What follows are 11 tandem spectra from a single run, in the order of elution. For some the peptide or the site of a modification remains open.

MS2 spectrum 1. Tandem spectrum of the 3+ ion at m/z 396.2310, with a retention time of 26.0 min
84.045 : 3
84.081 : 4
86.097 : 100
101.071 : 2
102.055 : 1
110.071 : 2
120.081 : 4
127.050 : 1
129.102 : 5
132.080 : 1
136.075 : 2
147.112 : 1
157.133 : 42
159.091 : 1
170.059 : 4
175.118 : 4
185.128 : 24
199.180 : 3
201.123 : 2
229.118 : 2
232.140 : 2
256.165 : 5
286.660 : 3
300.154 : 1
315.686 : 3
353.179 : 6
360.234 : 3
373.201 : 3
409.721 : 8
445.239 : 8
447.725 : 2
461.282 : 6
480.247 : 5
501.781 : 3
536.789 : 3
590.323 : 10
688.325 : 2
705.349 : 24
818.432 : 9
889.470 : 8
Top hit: LALAIDETK[Carbamidomethyl]R (more likely than not, 70%); alternatively other (less likely, 30%)
Assignments: 84.045: immonium E-H2O, 86.097: immonium L/I, 102.055: immonium E, 157.133: a2, 175.118: y1, 185.128: b2, 201.123: ID-CO internal, 229.118: ID internal, 256.165: ALA internal, 286.660: y4-H2O²⁺, 300.154: AID internal, 353.179: y5²⁺, 360.234: y2, 409.721: y6²⁺, 445.239: y7²⁺, 461.282: y3, 501.781: y8²⁺, 590.323: y4, 688.325: y5-NH3, 705.349: y5, 818.432: y6, 889.470: y7

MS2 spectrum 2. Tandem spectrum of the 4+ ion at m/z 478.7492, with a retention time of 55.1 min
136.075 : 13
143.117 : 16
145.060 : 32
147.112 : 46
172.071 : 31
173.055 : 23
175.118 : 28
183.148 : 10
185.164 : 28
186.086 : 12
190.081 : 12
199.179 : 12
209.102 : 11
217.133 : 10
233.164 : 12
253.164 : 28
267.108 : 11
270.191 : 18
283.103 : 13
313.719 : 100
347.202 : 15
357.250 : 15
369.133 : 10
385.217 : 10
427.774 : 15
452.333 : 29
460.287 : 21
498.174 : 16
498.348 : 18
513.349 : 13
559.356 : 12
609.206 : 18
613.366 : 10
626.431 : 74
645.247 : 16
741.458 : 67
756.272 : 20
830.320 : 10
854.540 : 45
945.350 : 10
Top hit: N[Deamidated]GQC[Carbamidomethyl]AHEFILDLRPLK (highly likely, 95%); alternatively NGQ[Deamidated]C[Carbamidomethyl]AHEFILDLRPLK (less likely, 5%)
Positional isomers that this scan does not fully resolve.
Modifications: deamidation on N1 and carbamidomethylation on C4
Assignments for the first candidate: 145.060: a2, 147.112: y1, 173.055: b2, 186.086: GQ internal, 209.102: AH internal, 267.108: HE internal, 270.191: LR internal, 283.103: b3-H2O, 313.719: y5²⁺, 357.250: y3, 369.133: C[Carbamidomethyl]AH internal, 385.217: DLR internal, 427.774: y7²⁺, 498.174: C[Carbamidomethyl]AHE internal, 513.349: y4, 613.366: y10-H2O²⁺, 626.431: y5, 741.458: y6, 854.540: y7, 945.350: b8

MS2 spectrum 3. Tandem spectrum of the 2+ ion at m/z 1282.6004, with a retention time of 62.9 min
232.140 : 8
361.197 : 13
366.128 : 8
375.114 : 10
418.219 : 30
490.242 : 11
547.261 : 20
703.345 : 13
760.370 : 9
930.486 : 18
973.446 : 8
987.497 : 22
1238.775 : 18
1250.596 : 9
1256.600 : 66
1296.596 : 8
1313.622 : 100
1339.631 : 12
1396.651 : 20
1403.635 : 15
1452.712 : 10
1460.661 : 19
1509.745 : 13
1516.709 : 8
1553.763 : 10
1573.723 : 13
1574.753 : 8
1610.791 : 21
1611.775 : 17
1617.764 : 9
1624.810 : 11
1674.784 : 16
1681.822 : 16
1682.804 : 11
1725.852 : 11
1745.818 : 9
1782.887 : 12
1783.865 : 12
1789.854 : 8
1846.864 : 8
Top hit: unidentified

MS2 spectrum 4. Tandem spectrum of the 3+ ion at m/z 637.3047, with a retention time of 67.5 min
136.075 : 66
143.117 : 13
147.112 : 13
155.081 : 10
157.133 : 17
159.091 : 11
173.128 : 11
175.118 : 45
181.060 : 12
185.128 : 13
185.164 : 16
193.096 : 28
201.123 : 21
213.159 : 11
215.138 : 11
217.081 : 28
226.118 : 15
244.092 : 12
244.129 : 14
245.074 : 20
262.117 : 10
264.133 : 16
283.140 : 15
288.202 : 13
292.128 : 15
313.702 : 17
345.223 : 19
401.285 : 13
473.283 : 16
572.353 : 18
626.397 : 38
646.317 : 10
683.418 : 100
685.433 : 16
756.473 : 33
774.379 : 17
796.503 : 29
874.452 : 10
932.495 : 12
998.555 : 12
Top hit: NEGADYFN[Deamidated]SDIGPQILR (about even, 50%); alternatively N[Deamidated]EGADYFNSDIGPQILR (less likely, 35%); alternatively NEGADYFNSDIGPQILR via the M+1 peak (less likely, 5%)
Assignments for the first candidate: 136.075: immonium Y, 155.081: GP internal, 175.118: y1, 226.118: PQ internal, 244.092: b2, 283.140: GPQ internal, 288.202: y2, 313.702: y5²⁺, 401.285: y3, 626.397: y5, 683.418: y6, 796.503: y7, 998.555: y9

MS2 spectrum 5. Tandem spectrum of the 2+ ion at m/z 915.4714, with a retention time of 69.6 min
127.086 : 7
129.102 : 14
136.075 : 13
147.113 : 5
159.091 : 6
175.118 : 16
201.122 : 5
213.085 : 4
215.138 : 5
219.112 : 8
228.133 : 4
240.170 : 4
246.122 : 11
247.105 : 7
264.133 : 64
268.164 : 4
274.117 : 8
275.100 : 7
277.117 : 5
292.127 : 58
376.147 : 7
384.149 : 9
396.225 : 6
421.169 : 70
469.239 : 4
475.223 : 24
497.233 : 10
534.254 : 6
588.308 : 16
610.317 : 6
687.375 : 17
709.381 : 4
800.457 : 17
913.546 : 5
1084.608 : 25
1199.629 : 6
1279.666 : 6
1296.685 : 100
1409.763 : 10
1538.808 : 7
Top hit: [Carbamidomethyl]-SFELPDGNIIVIGNER (more likely than not, 70%); alternatively other (less likely, 30%)
Assignments: 175.118: y1, 213.085: PD internal, 228.133: NI internal, 264.133: a2, 274.117: b2-H2O, 277.117: FE internal, 292.127: b2, 384.149: PDGN internal, 421.169: b3, 475.223: y4, 497.233: PDGNI internal, 534.254: b4, 588.308: y5, 610.317: PDGNII internal, 687.375: y6, 800.457: y7, 913.546: y8, 1084.608: y10, 1199.629: y11, 1279.666: y12-NH3, 1296.685: y12, 1409.763: y13, 1538.808: y14

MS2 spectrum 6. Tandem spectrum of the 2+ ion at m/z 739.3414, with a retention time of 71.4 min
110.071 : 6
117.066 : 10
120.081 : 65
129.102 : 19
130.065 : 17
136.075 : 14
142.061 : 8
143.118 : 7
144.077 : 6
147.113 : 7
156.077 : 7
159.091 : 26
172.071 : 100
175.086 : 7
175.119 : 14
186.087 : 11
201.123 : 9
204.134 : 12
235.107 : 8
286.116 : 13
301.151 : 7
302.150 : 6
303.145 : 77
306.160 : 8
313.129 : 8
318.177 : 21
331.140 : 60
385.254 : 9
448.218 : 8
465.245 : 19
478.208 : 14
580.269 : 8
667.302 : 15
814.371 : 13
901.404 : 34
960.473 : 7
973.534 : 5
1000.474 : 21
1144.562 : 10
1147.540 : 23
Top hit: [Carbamidomethyl]-SWFVSFSDFNGK (more likely than not, 70%); alternatively other (less likely, 30%)
Assignments: 117.066: a1, 120.081: immonium F, 129.102: y1-H2O, 144.077: NG-CO internal, 147.113: y1, 159.091: immonium W, 172.071: NG internal, 204.134: y2, 235.107: SF internal, 301.151: y3-NH3, 303.145: a2, 313.129: b2-H2O, 318.177: y3, 331.140: b2, 448.218: y4-NH3, 465.245: y4, 478.208: b3, 580.269: y5, 667.302: y6, 814.371: y7, 901.404: y8, 1000.474: y9, 1147.540: y10

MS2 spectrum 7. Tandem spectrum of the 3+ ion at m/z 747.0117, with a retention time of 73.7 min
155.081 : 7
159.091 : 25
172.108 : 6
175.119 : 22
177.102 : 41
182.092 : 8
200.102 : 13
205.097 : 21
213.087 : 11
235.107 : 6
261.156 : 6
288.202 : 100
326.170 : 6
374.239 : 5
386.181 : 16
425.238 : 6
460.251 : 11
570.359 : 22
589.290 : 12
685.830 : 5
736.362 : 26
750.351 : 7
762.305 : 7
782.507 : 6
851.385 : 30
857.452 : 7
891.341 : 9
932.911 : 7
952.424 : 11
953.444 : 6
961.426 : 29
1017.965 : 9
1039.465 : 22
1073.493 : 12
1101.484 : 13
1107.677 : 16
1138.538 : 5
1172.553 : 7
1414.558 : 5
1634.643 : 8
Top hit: GFLGYSDEPLVSTDFEGDLR + a sodium ion in place of a proton (+21.982 Da) (site open) (highly likely, 90%)
Assignments: 175.119: y1, 177.102: a2, 205.097: b2, 288.202: y2, 460.251: y4, 589.290: y5, 736.362: y6, 750.351: y13²⁺, 851.385: y7, 891.341: b8, 932.911: y16²⁺, 961.426: y17²⁺, 1017.965: y18²⁺, 1039.465: y9, 1073.493: a10, 1101.484: b10, 1138.538: y10

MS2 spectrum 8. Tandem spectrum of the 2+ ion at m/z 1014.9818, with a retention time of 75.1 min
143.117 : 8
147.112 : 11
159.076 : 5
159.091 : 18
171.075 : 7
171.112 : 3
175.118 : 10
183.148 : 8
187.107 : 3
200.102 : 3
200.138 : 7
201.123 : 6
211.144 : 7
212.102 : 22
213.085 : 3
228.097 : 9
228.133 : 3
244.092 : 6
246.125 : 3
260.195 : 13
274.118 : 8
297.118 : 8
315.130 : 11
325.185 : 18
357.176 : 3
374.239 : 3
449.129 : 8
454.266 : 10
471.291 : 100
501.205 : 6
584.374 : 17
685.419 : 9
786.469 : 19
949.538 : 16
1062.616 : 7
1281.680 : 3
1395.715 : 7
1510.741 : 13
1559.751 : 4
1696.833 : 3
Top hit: SGTSWDDW[Dioxidation]LYTTLPNLK (highly likely, 85%); alternatively other (less likely, 15%)
Modifications: dioxidation on W8
Assignments: 147.112: y1, 159.076: GT internal, 159.091: immonium W, 183.148: LP-CO internal, 200.138: NL-CO internal, 211.144: LP internal, 212.102: PN internal, 228.097: b3-H2O, 228.133: NL internal, 246.125: SW-CO internal, 260.195: y2, 274.118: SW internal, 315.130: b4-H2O, 325.185: LPN internal, 374.239: y3, 449.129: DDW[Dioxidation] internal, 454.266: y4-NH3, 471.291: y4, 501.205: b5-H2O, 584.374: y5, 685.419: y6, 786.469: y7, 949.538: y8, 1062.616: y9, 1395.715: y11, 1510.741: y12, 1696.833: y13

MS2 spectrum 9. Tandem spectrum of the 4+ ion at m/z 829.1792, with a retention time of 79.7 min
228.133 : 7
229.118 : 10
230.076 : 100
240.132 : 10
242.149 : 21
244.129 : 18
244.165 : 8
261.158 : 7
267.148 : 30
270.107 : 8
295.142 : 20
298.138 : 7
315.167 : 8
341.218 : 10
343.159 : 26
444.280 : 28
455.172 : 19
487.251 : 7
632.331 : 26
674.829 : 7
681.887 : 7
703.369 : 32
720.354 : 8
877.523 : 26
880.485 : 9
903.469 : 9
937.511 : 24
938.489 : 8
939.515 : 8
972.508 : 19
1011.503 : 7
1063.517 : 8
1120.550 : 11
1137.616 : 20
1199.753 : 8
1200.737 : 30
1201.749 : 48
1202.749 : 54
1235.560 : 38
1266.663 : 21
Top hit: DNIAGLVDFLKNPTTYDGLESIAEVH[Carbamidomethyl]PSIK (less likely, 25%); alternatively DNIAGLVDFLKNPTTYDGLESIAE[Carbamidomethyl]VHPSIK (less likely, 15%); alternatively other (about even, 60%)
Positional isomers that this scan does not fully resolve.
Assignments for the first candidate: 230.076: b2, 242.149: IAG internal, 315.167: a3, 341.218: AGLV internal, 343.159: b3, 444.280: y4, 937.511: y8, 1137.616: y10, 1266.663: y11

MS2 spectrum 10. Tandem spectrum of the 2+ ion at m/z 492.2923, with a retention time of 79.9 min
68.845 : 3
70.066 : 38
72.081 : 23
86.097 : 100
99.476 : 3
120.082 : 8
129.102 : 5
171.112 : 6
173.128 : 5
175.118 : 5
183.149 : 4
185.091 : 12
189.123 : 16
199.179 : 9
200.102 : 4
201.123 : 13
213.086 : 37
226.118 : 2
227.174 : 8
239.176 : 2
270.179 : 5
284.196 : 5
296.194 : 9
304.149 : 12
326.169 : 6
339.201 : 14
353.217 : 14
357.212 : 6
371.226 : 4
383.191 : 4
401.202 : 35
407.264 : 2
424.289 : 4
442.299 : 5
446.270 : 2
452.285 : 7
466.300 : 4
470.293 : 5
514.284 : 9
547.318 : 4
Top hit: LGVSILPD[Carbamidomethyl]L (about even, 45%); alternatively other (about even, 55%)
Assignments: 70.066: immonium P, 72.081: immonium V, 86.097: immonium L/I, 171.112: b2, 173.128: SI-CO internal, 199.179: IL-CO internal, 201.123: SI internal, 227.174: IL internal, 270.179: b3, 304.149: y2, 339.201: b4-H2O, 357.212: b4, 383.191: y3-H2O, 401.202: y3, 442.299: a5, 452.285: b5-H2O, 470.293: b5, 514.284: y4

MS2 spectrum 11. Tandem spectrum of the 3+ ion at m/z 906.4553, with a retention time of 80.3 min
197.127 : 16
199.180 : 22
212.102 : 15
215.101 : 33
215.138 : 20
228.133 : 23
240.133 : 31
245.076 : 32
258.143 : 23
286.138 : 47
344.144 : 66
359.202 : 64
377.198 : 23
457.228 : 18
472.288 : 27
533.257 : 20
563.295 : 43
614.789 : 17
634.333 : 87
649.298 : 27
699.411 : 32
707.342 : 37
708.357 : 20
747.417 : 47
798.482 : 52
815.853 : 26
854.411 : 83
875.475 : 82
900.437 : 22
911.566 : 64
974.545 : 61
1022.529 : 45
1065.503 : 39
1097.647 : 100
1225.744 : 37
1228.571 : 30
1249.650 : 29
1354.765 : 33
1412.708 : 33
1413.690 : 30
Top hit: IGNH[Carbamidomethyl]IDFPNYSADELVQIASVMAR (less likely, 20%); alternatively IGNHID[Carbamidomethyl]FPNYSADELVQIASVMAR (less likely, 10%); alternatively [Carbamidomethyl]-IGNHIDFPNYSADELVQIASVMAR (less likely, 5%); alternatively other (more likely than not, 65%)
Positional isomers that this scan does not fully resolve.
Assignments for the first candidate: 212.102: PN internal, 228.133: VQ internal, 240.133: ASV-H2O internal, 245.076: DE internal, 258.143: ASV internal, 377.198: y3, 457.228: DELV internal, 533.257: b9²⁺, 563.295: y5, 614.789: b10²⁺, 634.333: y6, 649.298: b11-H2O²⁺, 707.342: b6, 747.417: y7, 815.853: b14²⁺, 854.411: b7, 875.475: y8, 900.437: prec-H2O³⁺, 974.545: y9, 1065.503: b9, 1228.571: b10

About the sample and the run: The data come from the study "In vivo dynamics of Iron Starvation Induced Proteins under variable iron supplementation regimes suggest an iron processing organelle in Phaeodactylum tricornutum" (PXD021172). The biological material was derived from Phaeodactylum tricornutum. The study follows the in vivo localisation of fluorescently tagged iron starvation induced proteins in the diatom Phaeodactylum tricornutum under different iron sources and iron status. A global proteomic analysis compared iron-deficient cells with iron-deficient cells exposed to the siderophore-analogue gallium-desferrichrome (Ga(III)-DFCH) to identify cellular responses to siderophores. Sample details: material: cells. The digest was prepared with trypsin. Note that the instrument was Q Exactive Plus.